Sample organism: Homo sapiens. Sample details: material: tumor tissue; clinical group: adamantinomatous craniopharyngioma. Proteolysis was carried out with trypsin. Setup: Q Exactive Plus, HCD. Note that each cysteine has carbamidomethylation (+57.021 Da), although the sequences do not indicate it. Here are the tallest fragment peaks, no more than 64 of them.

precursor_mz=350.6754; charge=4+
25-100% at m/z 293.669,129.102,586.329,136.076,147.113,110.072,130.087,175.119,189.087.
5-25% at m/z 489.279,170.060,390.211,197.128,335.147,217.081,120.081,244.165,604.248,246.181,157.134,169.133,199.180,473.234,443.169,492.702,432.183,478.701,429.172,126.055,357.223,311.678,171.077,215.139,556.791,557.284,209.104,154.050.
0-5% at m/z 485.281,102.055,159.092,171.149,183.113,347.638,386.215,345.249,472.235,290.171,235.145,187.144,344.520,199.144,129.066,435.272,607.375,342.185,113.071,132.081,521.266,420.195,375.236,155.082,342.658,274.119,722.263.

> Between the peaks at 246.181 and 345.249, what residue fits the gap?
The gap is 99.068, which matches valine (V), residue mass 99.068.

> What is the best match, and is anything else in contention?
ASEAHCHYVVVK
Probability: 99%

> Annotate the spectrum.
y_1 (147.113); y_2 (246.181); y_3 (345.249); y_5 (607.375); y_8^2 (521.266); y_9^2 (556.791); y_1-H2O (129.102); y_1-NH3 (130.087); Imm-E (102.055); Imm-H (110.072); Imm-Y (136.076)

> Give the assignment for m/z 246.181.
m/z 246.181 is identified as y_2, representing the last 2 residues (VK), charge 1+.

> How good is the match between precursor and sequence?
The theoretical m/z is 350.6751, which gives an error of +0.8 ppm.

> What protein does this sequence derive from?
Peroxisomal acyl-coenzyme A oxidase 1 (ACOX1, Q15067), residues 526 to 537.

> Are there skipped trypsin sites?
Missed sites: 0.